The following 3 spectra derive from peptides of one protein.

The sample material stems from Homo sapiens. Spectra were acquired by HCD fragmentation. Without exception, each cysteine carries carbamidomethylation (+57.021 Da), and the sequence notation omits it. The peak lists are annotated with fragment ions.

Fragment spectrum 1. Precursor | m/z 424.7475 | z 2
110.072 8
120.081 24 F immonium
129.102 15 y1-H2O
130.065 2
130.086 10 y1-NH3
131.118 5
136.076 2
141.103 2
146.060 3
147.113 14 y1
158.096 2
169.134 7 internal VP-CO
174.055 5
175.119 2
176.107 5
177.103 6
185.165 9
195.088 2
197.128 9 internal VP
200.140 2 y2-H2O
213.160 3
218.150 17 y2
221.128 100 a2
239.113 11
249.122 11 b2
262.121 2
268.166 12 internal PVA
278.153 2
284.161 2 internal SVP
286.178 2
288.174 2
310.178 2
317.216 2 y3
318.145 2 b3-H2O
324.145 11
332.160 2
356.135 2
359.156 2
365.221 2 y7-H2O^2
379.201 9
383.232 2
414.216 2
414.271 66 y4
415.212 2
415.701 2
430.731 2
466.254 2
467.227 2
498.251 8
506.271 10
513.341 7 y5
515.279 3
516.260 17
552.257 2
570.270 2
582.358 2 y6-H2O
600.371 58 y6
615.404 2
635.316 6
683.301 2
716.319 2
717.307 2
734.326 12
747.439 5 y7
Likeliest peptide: TFSVPVAK [secure, 99%]

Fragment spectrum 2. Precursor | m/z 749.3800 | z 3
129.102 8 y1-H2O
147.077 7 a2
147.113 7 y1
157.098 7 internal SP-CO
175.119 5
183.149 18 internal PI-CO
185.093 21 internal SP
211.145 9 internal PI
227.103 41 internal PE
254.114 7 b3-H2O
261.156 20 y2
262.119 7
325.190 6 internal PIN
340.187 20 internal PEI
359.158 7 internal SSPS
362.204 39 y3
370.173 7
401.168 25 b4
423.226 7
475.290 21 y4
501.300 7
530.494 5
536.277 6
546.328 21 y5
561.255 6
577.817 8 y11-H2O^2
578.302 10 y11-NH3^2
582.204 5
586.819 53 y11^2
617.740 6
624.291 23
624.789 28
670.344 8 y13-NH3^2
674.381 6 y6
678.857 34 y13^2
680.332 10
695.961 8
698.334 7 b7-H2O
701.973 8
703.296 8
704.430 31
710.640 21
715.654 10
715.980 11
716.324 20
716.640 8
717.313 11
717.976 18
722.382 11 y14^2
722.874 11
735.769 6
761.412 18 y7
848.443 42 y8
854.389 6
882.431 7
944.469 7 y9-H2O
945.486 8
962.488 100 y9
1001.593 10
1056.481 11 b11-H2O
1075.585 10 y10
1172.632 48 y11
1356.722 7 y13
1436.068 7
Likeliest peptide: SSPEITTSSPSPINSSQALTNK [secure, 99%]

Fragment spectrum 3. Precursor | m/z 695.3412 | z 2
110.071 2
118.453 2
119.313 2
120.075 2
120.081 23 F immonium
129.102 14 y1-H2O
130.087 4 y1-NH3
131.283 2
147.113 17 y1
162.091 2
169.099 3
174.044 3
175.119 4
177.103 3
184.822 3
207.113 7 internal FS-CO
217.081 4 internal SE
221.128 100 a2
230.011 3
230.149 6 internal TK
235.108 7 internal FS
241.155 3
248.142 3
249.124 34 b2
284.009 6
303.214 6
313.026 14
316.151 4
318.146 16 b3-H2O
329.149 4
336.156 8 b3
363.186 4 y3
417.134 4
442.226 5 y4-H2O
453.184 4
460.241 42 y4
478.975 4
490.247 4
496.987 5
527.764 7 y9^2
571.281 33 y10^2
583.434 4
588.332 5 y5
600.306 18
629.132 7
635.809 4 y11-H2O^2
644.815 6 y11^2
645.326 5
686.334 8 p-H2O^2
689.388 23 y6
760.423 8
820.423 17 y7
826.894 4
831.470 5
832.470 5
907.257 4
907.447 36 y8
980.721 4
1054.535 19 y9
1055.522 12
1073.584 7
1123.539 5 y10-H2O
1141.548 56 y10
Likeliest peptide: TFSFSMTKPSEK [secure, 99%]

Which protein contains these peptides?
Nuclear pore complex protein Nup153 (NUP153, P49790).

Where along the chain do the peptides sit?
SSPEITTSSPSPINSSQALTNK (490-511), TFSVPVAK (548-555), TFSFSMTKPSEK (1150-1161).

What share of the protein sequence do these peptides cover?
42 out of 1475 residues (3%).